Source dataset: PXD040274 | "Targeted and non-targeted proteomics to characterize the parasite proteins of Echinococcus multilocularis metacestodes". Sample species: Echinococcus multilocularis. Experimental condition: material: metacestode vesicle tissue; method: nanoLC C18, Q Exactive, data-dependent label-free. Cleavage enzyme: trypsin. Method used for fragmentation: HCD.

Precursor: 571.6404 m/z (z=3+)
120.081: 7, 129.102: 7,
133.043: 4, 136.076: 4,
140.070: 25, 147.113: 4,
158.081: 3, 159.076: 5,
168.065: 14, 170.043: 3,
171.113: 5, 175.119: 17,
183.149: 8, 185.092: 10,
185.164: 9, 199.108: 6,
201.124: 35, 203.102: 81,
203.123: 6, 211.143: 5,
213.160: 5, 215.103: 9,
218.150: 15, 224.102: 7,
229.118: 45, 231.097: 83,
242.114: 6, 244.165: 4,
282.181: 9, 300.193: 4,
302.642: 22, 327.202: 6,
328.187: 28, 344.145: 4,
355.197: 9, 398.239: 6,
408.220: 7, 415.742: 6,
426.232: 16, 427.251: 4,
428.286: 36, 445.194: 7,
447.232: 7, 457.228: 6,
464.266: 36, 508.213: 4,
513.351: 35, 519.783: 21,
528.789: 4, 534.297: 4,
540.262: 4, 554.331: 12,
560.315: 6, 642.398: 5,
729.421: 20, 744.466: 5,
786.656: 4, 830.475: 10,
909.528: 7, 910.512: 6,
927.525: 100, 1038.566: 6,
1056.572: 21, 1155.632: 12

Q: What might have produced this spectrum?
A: TEVDIVEPTSEPLKR - 99%

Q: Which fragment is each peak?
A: 927.53 y8, 231.10 b2, 203.10 a2, 229.12 internal EV, 464.27 y8^2, 513.35 y4, 201.12 internal EV-28, 328.19 internal VDI, 1056.57 y9, 519.78 y9-18^2, 729.42 y6, 175.12 y1, 1155.63 y10, 830.48 y7, 185.16 internal IV-28, 215.10 internal VD, 183.15 internal PL-28, 909.53 y8-18, 445.19 b4, 415.74 y7^2, 457.23 internal EVDI, 1038.57 y9-18, 910.51 y8-17, 199.11 internal PT, 213.16 internal IV, 211.14 internal PL, 642.40 y5, 171.11 internal PT-28, 540.26 b5-18, 528.79 y9^2, 344.15 internal EVD

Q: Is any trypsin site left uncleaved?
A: missed=1; after K14.

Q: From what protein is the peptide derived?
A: Glycogen [starch] synthase (EmuJ_001029800, A0A068YCT3), residues 83 to 97.

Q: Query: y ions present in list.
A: y1, y4, y5, y6, y7, y8, y9 and y10.